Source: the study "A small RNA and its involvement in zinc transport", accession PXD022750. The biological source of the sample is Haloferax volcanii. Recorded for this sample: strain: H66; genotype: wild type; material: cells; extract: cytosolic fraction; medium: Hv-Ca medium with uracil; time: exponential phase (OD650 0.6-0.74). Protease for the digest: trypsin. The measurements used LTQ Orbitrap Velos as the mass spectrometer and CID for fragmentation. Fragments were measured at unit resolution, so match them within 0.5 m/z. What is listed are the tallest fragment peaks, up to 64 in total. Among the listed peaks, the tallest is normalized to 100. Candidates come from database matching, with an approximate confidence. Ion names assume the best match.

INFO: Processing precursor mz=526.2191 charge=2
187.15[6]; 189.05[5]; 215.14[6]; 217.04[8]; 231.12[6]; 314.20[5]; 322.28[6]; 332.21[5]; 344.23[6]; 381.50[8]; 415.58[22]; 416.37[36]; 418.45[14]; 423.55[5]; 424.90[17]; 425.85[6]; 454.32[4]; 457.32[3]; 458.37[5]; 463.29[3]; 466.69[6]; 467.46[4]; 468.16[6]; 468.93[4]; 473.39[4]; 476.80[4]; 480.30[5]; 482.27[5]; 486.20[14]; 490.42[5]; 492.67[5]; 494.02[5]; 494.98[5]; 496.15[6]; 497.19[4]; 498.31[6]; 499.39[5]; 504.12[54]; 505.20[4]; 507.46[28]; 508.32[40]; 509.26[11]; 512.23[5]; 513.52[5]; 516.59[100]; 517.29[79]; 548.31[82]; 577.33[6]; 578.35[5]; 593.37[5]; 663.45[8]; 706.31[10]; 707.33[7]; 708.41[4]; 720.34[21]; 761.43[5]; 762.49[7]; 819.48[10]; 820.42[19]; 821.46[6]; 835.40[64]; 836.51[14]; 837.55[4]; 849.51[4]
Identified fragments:
y2	322.28
y4	548.31
y5	663.45
y6	720.34
y7	835.40
y7++	418.45
b2	217.04
b5	504.12
b3-H2O	314.20
b5-H2O	486.20
a2	189.05
precursor-H2O++	517.29
b5 M+1	505.20
y7 M+1	836.51
Peptide call: DTDGDPEFR
Certainty: 99%
Modified residues: none | Precursor error: -1.7 ppm | Bond coverage: 5 of 8 | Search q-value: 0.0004 | Neutral mass: 1050.424 Da